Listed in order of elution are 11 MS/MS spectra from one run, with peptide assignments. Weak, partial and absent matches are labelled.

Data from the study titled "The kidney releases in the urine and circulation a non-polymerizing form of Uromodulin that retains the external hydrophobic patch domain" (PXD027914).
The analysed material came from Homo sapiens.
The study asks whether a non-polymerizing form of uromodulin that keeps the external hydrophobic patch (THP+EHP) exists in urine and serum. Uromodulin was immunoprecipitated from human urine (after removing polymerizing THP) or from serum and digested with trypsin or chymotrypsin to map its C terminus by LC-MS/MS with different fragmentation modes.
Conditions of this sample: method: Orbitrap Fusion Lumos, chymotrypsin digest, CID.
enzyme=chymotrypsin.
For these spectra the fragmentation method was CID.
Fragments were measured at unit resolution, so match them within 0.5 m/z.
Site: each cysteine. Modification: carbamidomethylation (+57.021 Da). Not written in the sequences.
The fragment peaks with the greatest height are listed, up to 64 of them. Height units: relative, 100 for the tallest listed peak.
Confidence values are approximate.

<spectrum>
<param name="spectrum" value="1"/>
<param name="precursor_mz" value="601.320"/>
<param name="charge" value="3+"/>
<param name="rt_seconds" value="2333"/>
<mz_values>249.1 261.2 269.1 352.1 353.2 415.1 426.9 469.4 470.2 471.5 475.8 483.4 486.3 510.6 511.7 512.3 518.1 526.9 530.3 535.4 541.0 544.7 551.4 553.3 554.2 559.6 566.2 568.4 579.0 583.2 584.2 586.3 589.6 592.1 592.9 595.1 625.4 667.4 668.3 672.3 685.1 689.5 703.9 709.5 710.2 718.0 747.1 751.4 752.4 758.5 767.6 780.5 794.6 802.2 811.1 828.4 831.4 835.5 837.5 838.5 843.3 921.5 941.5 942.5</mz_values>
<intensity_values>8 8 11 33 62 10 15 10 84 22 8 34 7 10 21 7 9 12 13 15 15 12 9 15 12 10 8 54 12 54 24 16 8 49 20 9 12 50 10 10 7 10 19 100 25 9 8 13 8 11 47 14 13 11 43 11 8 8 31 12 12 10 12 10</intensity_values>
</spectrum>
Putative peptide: TIKAHDADLGINGKVSY [high, 99%]
Organism: Homo sapiens
Cleavage: one end was not made by the enzyme
Stretches of unproven order: T1-I2, K3-H5, D6-D8, G13-K14
Ion assignments: y2+ = 269.1 | y5+ = 553.3 | y6+ = 667.4 | y7+ = 780.5 | y8+ = 837.5 | y9++ = 475.8 | y15++ = 794.6 | b5+ = 551.4 | b8++ = 426.9 | b9++ = 483.4 | b10++ = 511.7 | b11++ = 568.4 | b12++ = 625.4 | b14++ = 718.0 | b15++ = 767.6 | b16++ = 811.1 | b8-NH3+ = 835.5 | y6+ isotope = 668.3 | y8+ isotope = 838.5

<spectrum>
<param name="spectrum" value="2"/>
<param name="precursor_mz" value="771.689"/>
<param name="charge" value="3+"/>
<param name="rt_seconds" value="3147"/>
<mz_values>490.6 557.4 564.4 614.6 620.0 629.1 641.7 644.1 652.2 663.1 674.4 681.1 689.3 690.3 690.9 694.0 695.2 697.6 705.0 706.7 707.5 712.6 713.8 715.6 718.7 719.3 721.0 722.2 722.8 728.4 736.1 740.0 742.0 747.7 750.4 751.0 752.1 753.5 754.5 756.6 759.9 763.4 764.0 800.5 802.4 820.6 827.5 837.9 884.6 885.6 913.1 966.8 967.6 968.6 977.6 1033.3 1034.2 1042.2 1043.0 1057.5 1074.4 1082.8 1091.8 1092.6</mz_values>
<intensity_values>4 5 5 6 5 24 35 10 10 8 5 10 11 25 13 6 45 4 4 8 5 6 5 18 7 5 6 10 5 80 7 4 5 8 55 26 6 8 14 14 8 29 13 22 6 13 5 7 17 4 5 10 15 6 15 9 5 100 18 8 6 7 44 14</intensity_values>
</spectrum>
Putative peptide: TLTN(+0.98)NDTHTQEPSAQQGEEVL [very low, 35%]; else TLTNNDTHTQ(+0.98)EPSAQQGEEVL [very low, 30%]; else TLTNN(+0.98)DTHTQEPSAQQGEEVL [very low, 30%]
Too few site-determining ions to place the modification firmly.
Organism: Homo sapiens
Ion assignments for the first candidate: y6+ = 674.4 | y7+ = 802.4 | y10+ = 1057.5 | y15++ = 827.5 | b10++ = 564.4 | b11++ = 629.1 | b13++ = 721.0 | b14++ = 756.6 | b15++ = 820.6 | b16++ = 884.6 | b17++ = 913.1 | b18++ = 977.6 | b19++ = 1042.2 | b20++ = 1091.8

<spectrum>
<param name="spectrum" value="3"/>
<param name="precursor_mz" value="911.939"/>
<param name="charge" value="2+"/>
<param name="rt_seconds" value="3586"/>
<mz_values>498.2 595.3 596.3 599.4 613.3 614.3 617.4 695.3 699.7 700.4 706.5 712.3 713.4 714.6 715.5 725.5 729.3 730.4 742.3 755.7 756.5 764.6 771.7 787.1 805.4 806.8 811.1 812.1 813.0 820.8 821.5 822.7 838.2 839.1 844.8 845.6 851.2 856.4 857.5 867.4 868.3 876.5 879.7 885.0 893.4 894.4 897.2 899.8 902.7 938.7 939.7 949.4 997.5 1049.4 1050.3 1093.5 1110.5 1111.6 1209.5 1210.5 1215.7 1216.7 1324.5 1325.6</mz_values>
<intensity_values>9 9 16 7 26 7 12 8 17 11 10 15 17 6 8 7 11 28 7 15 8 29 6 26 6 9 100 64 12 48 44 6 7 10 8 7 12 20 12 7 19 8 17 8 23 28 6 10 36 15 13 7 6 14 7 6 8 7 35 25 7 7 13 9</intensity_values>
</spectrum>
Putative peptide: QAKAVDPDEGVNGM(+15.99)VLY via the M+1 peak [high, 99%]
Organism: Homo sapiens
Stretches of unproven order: Q1-V5, P7-D8, G10-V11, N12-L16
Ion assignments: y6+ = 712.3 | y8+ = 868.3 | y9+ = 997.5 | y11+ = 1209.5 | y12+ = 1324.5 | b5+ = 498.2 | b6+ = 613.3 | b11+ = 1110.5 | b16++ = 820.8 | y6-NH3+ = 695.3 | b6-H2O+ = 595.3 | b6-NH3+ = 596.3 | b11-NH3+ = 1093.5 | precursor-H2O++ = 902.7 | b6+ isotope = 614.3 | y11+ isotope = 1210.5 | y12+ isotope = 1325.6

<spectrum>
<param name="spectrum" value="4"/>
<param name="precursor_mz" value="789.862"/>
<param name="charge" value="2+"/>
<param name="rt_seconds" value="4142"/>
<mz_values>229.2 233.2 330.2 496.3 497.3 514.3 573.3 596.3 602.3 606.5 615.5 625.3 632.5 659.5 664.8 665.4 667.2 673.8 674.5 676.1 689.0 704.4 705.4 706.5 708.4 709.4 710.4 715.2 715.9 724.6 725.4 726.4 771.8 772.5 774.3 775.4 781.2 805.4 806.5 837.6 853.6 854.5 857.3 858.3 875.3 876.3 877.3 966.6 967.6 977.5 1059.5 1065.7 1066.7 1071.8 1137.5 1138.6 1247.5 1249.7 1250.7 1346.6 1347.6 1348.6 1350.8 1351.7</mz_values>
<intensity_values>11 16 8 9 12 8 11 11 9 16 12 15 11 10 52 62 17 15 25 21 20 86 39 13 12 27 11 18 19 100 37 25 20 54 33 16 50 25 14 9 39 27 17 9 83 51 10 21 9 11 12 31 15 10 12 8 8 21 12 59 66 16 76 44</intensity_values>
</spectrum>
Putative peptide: LAPCCGDTPSSTVTL [high, 99%]
Cleavage: one end was not made by the enzyme
Stretches of unproven order: L1-C4, G6-D7, P9-S10, S11-T12, T14-L15
Ion assignments: y2+ = 233.2 | y7+ = 704.4 | y8+ = 805.4 | y10+ = 977.5 | y11+ = 1137.5 | b5+ = 602.3 | b7+ = 774.3 | b8+ = 875.3 | b10+ = 1059.5 | b12+ = 1247.5 | b13+ = 1346.6 | b8-H2O+ = 857.3 | precursor-H2O++ = 781.2 | y7+ isotope = 705.4 | b7+ isotope = 775.4 | y8+ isotope = 806.5 | b8-H2O+ isotope = 858.3 | b8+ isotope = 876.3 | y11+ isotope = 1138.6

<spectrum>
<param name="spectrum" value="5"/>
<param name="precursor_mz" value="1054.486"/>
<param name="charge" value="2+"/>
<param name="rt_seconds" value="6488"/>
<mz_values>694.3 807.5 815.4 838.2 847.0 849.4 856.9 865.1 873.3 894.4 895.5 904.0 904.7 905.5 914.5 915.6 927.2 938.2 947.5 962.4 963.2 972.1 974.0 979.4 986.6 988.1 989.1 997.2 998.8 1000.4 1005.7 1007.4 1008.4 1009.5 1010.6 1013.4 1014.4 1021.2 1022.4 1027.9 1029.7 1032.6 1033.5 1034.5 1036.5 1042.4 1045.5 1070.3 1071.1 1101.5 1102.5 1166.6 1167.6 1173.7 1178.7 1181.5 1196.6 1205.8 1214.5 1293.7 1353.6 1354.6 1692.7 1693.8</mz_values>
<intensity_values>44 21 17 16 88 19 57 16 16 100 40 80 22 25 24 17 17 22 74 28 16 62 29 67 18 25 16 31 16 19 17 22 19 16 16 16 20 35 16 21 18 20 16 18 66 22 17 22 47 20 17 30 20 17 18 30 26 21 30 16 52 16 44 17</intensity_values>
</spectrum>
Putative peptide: TLSNPNQGN(+0.98)SSISIHFEDF [fairly high, 95%]
Organism: Homo sapiens
Stretches of unproven order: T1-L2, P5-Q7, G8-N9, H15-D18
Ion assignments: y5+ = 694.3 | y6+ = 807.5 | y7+ = 894.4 | y8+ = 1007.4 | y10+ = 1181.5 | y12+ = 1353.6 | y15+ = 1692.7 | y15++ = 847.0 | y16++ = 904.0 | y17++ = 947.5 | b10+ = 1014.4 | b11+ = 1101.5 | b12+ = 1214.5 | b18++ = 972.1 | b12-H2O+ = 1196.6 | precursor-H2O++ = 1045.5 | y7+ isotope = 895.5 | b11+ isotope = 1102.5 | y12+ isotope = 1354.6 | y15+ isotope = 1693.8

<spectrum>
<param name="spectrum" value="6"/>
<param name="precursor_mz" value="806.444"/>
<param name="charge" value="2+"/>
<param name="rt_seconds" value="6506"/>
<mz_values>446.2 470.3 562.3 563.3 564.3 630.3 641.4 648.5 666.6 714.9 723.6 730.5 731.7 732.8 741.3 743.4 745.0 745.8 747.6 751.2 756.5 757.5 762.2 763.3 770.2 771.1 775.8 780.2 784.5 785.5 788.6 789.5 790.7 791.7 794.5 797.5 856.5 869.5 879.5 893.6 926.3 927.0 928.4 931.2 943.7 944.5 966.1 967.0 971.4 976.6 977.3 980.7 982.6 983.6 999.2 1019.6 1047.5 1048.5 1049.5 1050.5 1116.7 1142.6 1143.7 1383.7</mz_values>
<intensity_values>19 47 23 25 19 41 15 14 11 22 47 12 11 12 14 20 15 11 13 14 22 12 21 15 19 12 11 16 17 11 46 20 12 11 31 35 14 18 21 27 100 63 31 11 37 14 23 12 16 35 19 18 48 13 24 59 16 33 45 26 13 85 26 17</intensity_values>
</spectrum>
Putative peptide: KTVGAALDILCPSGPI [fairly high, 90%]
Organism: Homo sapiens
Cleavage: one end was not made by the enzyme
Stretches of unproven order: K1-L7, P12-G14, P15-I16
Ion assignments: y5+ = 470.3 | y6+ = 630.3 | y7+ = 743.4 | y8+ = 856.5 | y9+ = 971.4 | b7+ = 641.4 | b8+ = 756.5 | b9+ = 869.5 | b10+ = 982.6 | b11+ = 1142.6 | b14+ = 1383.7 | precursor-H2O++ = 797.5 | b8+ isotope = 757.5 | b10+ isotope = 983.6 | b11+ isotope = 1143.7

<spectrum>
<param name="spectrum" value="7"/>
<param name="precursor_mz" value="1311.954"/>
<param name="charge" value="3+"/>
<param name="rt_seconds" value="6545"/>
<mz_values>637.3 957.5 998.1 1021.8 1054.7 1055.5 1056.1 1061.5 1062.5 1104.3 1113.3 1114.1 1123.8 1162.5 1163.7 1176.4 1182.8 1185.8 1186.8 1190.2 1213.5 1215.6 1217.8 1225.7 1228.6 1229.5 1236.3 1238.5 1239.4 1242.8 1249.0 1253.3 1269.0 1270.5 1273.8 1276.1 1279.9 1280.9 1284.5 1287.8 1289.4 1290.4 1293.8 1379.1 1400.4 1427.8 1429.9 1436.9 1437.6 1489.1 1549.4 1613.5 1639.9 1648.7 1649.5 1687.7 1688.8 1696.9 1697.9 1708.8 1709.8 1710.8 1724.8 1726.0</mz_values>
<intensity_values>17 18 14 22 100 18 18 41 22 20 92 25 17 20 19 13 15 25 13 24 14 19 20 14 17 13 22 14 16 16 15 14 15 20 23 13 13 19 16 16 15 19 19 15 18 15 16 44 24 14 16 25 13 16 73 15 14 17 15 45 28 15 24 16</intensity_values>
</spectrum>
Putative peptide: VISWEGEGPEARPASSAPGM(+15.99)QAPGPPPSDPGAQAPSLSSF via the M+1 peak [medium, 70%]; else VISWEGEGPEARPASSAP(+15.99)GMQAPGPPPSDPGAQAPSLSSF via the M+1 peak [very low, 15%]
Too few site-determining ions to place the modification firmly.
Organism: Homo sapiens
Ion assignments for the first candidate: y6+ = 637.3 | y11+ = 1061.5 | y12+ = 1176.4 | y18+ = 1708.8 | b22++ = 1113.3 | b24++ = 1190.2 | b25++ = 1238.5 | b28++ = 1379.1 | b29++ = 1436.9 | b32++ = 1549.4 | b33++ = 1613.5 | b34++ = 1648.7 | b22-H2O++ = 1104.3 | b29-H2O++ = 1427.8 | b34-H2O++ = 1639.9 | b17+ or y36++ = 1724.8 | y11+ isotope = 1062.5 | y18+ isotope = 1709.8

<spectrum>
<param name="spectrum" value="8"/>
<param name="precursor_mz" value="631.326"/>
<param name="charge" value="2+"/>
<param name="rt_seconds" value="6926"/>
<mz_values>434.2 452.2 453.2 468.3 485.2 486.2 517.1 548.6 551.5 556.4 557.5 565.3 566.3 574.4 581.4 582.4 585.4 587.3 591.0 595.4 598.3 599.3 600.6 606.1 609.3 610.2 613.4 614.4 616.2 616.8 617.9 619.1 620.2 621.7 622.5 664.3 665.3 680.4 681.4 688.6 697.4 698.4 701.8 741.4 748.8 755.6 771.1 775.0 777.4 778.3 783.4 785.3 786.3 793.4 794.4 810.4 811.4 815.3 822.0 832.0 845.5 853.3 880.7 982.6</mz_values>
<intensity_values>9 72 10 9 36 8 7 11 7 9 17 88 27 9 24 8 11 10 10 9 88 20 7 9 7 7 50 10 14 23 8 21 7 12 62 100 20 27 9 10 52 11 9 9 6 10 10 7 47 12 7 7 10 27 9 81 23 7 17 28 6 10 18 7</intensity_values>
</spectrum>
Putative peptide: LNAGEIVIGDGGF [fairly high, 90%]
Organism: Homo sapiens
Cleavage: one end was not made by the enzyme
Stretches of unproven order: L1-E5, G9-D10, G11-F13
Ion assignments: y5+ = 452.2 | y6+ = 565.3 | y7+ = 664.3 | y8+ = 777.4 | b5+ = 485.2 | b6+ = 598.3 | b7+ = 697.4 | b8+ = 810.4 | b10+ = 982.6 | b5-NH3+ = 468.3 | b7-NH3+ = 680.4 | b8-NH3+ = 793.4 | precursor-H2O++ = 622.5 | y5+ isotope = 453.2 | b5+ isotope = 486.2 | y6+ isotope = 566.3 | b6+ isotope = 599.3 | y7+ isotope = 665.3 | b7-NH3+ isotope = 681.4 | b7+ isotope = 698.4 | y8+ isotope = 778.3 | b8-NH3+ isotope = 794.4 | b8+ isotope = 811.4

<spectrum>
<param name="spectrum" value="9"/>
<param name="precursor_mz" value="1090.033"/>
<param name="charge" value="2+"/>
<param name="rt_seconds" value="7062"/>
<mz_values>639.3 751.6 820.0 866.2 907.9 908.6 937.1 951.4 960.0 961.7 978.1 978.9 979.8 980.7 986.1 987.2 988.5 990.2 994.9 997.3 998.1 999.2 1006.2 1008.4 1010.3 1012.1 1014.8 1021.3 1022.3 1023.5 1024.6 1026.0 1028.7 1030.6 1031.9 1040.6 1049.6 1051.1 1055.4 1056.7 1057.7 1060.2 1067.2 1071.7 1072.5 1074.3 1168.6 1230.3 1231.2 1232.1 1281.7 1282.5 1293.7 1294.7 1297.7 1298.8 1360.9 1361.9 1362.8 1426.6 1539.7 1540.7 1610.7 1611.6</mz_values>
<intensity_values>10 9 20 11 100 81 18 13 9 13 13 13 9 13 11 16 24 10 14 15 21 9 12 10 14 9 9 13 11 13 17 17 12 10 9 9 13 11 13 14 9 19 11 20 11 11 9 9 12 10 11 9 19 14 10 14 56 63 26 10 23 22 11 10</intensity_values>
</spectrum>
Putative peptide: AIGNKGADQAELEEIAFDSSL via the M+1 peak [high, 99%]
Organism: Homo sapiens
Stretches of unproven order: A1-E11, F17-L21
Ion assignments: y6+ = 639.3 | y9+ = 1010.3 | b11+ = 1055.4 | b12+ = 1168.6 | b13+ = 1297.7 | b14+ = 1426.6 | b15+ = 1539.7 | b16+ = 1610.7 | b15+ isotope = 1540.7 | b16+ isotope = 1611.6

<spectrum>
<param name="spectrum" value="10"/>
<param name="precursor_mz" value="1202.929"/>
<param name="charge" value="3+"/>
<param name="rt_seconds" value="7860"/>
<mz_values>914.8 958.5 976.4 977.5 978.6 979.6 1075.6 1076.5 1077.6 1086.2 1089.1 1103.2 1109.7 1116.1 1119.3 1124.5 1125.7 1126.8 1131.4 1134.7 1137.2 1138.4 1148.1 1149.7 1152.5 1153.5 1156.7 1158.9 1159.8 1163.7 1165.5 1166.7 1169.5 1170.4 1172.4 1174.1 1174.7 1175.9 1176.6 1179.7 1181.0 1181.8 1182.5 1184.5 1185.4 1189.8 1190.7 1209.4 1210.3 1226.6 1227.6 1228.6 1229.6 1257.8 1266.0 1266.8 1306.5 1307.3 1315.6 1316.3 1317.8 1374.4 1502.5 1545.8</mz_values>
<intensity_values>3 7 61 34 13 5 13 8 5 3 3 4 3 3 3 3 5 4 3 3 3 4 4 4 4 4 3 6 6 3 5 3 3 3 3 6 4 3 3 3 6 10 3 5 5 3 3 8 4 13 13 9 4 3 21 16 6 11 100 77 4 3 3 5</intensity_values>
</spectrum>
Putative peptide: VIKVSDINDN(+0.98)EPKFLDEPYEAIVPEM(+15.99)SPEGTL via the M+1 peak [very low, 35%]; else VIKVSDIN(+0.98)DNEPKFLDEPYEAIVPEM(+15.99)SPEGTL via the M+1 peak [very low, 35%]; else VIKVSDINDNEPKFLDEPYEAIVPEM(+15.99)SPEGTL via the M+2 peak [very low, 15%]
The 1 Da shift has two readings: isotope or deamidation.
Organism: Homo sapiens
Ion assignments for the first candidate: y9+ = 976.4 | y10+ = 1075.6 | b22++ = 1266.0 | b23++ = 1315.6 | y9+ isotope = 977.5 | y10+ isotope = 1076.5

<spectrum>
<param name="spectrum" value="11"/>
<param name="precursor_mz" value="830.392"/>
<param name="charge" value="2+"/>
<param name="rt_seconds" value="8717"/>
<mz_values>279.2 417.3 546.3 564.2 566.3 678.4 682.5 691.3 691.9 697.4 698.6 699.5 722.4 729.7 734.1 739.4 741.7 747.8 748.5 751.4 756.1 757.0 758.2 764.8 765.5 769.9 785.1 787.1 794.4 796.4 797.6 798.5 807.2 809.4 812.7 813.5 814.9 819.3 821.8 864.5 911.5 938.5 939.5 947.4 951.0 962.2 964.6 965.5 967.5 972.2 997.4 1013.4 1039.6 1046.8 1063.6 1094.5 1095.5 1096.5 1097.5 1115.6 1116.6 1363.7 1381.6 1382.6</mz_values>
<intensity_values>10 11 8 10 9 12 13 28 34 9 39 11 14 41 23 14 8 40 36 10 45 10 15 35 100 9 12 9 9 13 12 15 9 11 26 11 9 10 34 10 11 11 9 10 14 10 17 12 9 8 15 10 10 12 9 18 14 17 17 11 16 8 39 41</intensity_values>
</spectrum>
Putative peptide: TTVDFGTGSN(+0.98)ITDAFL [fairly high, 90%]
Organism: Homo sapiens
Stretches of unproven order: T1-D4, G8-S9, N10-I11, T12-A14, F15-L16
Ion assignments: y2+ = 279.2 | y5+ = 566.3 | y7+ = 794.4 | y9+ = 938.5 | y10+ = 1039.6 | y11+ = 1096.5 | b4+ = 417.3 | b5+ = 564.2 | b7+ = 722.4 | b11+ = 1094.5 | b14+ = 1381.6 | y8-NH3+ = 864.5 | b5-H2O+ = 546.3 | b14-H2O+ = 1363.7 | precursor-H2O++ = 821.8 | b11+ isotope = 1095.5 | b14+ isotope = 1382.6